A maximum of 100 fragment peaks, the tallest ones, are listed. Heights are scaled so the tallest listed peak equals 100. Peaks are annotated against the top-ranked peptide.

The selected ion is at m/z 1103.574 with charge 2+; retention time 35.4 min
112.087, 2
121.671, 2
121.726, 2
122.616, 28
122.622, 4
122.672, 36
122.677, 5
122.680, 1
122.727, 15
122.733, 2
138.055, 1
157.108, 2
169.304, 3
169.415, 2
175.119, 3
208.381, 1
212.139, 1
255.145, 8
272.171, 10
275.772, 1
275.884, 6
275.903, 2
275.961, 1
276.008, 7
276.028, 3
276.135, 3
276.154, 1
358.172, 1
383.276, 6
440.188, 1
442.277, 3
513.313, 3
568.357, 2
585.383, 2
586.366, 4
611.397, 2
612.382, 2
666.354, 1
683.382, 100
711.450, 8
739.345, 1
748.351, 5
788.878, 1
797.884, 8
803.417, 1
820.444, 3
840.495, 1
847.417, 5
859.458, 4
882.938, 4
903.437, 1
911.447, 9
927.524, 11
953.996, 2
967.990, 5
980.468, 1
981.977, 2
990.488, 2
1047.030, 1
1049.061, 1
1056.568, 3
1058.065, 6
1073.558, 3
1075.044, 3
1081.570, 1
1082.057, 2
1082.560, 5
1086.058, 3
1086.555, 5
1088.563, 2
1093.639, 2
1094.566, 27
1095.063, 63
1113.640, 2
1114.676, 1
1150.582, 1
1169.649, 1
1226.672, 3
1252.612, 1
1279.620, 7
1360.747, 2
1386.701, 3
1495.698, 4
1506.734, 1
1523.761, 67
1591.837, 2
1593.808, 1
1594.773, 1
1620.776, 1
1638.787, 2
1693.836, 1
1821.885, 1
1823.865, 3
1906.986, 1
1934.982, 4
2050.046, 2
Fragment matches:
- y1, 175.119
- y2, 272.171
- y4, 442.277
- y5, 513.313
- y6, 612.382
- y7, 711.450
- y8, 840.495
- y9, 927.524
- y10, 1056.568
- y11, 1169.649
- y12, 1226.672
- y13, 1386.701
- y14, 1523.761
- y15, 1638.787
- y17, 1823.865
- y18^2+, 990.488
- y19^2+, 1047.030
- b3, 383.276
- b5, 568.357
- b6, 683.382
- b7, 820.444
- b8, 980.468
- b10, 1150.582
- b11, 1279.620
- b13, 1495.698
- b13^2+, 748.351
- b14, 1594.773
- b14^2+, 797.884
- b15, 1693.836
- b15^2+, 847.417
- b16^2+, 882.938
- b17, 1821.885
- b17^2+, 911.447
- b18, 1934.982
- b18^2+, 967.990
- y1-18, 157.108
- y2-17, 255.145
- y14-17, 1506.734
- y15-18, 1620.776
- y17-18^2+, 903.437
- y18-17^2+, 981.977
- b6-17, 666.354
- b7-17, 803.417
- b13-18^2+, 739.345
- b14-18^2+, 788.878
- a18, 1906.986
- precursor-18^2+, 1094.566
- precursor-17^2+, 1095.063
- Imm-R-17, 112.087
Best candidate: ILRGQDHC[+57.0215]GIESEVVAGIPR - 0.99
PTMs: carbamidomethylation on C8; Chemical formula: C93H156N30O30S; Calculated mass: 2205.1324 Da; Explained intensity: 68%; Backbone bonds with an ion: 18 of 19; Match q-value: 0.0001; Protein: Cathepsin B (CTSB, P07858); Residues: 312-331; Organism: Homo sapiens; Precursor neutral mass: 2205.133 Da

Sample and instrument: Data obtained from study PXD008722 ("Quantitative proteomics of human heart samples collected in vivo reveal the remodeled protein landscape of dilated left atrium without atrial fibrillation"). The analysed material came from Homo sapiens. Recorded for this sample: material: right atrium biopsy; clinical group: mitral valve regurgitation; fraction: 5. Enzymatic digestion was performed using trypsin. Acquired on Q Exactive with HCD.